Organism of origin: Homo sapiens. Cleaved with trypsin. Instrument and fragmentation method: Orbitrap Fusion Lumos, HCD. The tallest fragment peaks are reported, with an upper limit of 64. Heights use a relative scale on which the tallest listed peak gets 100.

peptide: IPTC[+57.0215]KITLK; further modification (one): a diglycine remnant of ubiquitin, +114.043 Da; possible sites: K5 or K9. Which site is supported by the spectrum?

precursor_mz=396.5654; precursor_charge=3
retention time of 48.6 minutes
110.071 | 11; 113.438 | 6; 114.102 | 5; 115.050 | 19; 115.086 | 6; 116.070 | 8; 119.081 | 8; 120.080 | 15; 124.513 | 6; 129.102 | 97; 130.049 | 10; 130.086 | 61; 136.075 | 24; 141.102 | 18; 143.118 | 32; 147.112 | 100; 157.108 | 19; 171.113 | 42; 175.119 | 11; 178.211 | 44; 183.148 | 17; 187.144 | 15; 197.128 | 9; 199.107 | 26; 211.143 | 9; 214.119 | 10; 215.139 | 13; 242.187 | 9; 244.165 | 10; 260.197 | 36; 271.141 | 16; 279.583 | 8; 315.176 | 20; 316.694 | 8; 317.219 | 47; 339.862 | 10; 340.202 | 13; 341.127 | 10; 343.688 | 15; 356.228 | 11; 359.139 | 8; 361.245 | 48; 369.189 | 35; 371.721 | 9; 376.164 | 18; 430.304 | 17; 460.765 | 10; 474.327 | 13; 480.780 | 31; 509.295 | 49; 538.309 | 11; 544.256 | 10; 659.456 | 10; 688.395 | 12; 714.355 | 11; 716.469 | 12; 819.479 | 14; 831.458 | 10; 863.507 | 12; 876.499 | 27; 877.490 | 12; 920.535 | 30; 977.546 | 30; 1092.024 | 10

When tested against y1 at 147.112, y2 at 260.197 and y3 at 361.245, the placement at K5 holds and the placement at K9 does not. So it is K5: IPTC[+57.0215]K[+114.0429]ITLK.

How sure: 0.99
Fragment assignments: 129.102: y1-H2O, 130.086: y1-NH3, 147.112: y1, 183.148: a2, 211.143: b2, 242.187: y2-H2O, 260.197: y2, 341.127: internal-PTC[+57.0215]-H2O, 359.139: internal-PTC[+57.0215], 361.245: y3, 474.327: y4, 714.355: b5, 716.469: y5, 876.499: y6, 977.546: y7